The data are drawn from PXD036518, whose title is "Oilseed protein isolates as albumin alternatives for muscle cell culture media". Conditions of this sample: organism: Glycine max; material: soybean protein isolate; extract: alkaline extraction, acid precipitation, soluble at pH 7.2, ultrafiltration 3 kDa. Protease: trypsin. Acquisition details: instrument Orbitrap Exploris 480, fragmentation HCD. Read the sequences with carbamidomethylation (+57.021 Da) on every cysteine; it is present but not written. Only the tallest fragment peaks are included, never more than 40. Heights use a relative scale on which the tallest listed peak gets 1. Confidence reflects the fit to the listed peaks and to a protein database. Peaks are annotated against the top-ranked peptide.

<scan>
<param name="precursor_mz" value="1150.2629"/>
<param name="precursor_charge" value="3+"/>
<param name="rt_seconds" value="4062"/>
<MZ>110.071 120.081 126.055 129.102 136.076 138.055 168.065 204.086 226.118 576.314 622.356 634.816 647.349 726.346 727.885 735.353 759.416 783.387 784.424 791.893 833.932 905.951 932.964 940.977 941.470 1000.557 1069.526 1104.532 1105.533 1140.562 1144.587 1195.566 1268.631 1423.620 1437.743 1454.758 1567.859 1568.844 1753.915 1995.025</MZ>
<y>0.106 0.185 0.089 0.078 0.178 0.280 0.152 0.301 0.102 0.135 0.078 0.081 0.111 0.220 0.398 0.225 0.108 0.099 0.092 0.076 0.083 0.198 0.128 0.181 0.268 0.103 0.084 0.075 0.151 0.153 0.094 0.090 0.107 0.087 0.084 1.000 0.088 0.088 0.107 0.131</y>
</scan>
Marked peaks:
mz,ion
622.356,y5
759.416,y6 +H
1000.557,y8 +IQ
1454.758,y12
727.885,y12(2+)
1567.859,y13 +L
784.424,y13(2+)
1753.915,y15 +N[Deamidated]A
1069.526,b10
1140.562,b11 +A
1268.631,b13 +GA
634.816,b13(2+)
735.353,b15(2+) +NS
791.893,b16(2+) +L
905.951,b18(2+) +LN[Deamidated]
941.470,b19(2+) +A
1995.025,b20 +L
129.102,y1-18
1437.743,y12-17
726.346,b15-18(2+)
783.387,b16-17(2+)
932.964,b19-17(2+)
1144.587,prec-17(3+)
110.071,Imm-H
120.081,Imm-F
Top candidate: TN[Deamidated]DRPSIGNLAGANSLLN[Deamidated]ALPEEVIQHTFNLK
Assignment confidence: weak
Alternative assignments: TNDRPSIGN[Deamidated]LAGANSLLN[Deamidated]ALPEEVIQHTFNLK (very weak)
Same sequence; the site is what is uncertain.